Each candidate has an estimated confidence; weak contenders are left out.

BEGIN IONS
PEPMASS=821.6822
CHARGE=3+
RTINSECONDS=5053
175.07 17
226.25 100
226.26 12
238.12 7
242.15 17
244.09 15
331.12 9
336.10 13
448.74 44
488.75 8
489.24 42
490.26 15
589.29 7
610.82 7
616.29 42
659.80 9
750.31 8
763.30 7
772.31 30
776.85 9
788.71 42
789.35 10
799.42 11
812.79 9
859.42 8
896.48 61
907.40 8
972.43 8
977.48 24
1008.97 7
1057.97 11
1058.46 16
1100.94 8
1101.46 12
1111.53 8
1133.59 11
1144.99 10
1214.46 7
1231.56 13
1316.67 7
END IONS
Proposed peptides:
- SSSSGDEGGFSFSPGT[Phospho]PPIYNHR 0.99
Modified residues: phosphorylation on T16 | Chemical formula: C103H148N29O40P | Mass error: +2.9 ppm | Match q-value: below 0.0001 | Neutral mass: 2462.025 Da | Stretches of unproven order: S4-E7, G8-F10, S11-F12, P14-T16, P18-I19, Y20-R23
Assigned peaks: b2 = 175.07, b3-H2O = 244.09, b4-H2O = 331.12, int. PGT[Phospho] = 336.10, y7 2+ = 448.74, y8-H3PO4 2+ = 490.26, y4 = 589.29, y11-H3PO4 2+ = 610.82, y10 2+ = 616.29, y11 2+ = 659.80, y13 2+ = 776.85, y6 = 799.42, y7 = 896.48, y16 2+ = 907.40, y19-H3PO4 2+ = 1008.97, y20 2+ = 1101.46, y10-H3PO4 = 1133.59, y21 2+ = 1144.99, b13-H2O = 1214.46, y10 = 1231.56

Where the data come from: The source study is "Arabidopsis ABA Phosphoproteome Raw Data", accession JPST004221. The sample derives from Arabidopsis thaliana. Sample details: strain: Col-0; genotype: wild type; material: root; treatment: abscisic acid (ABA); dose: 50 µM; time: 0 min; extract: phosphopeptide enrichment (HAMMOC). The digest was prepared with trypsin. Acquisition: HCD on Q Exactive.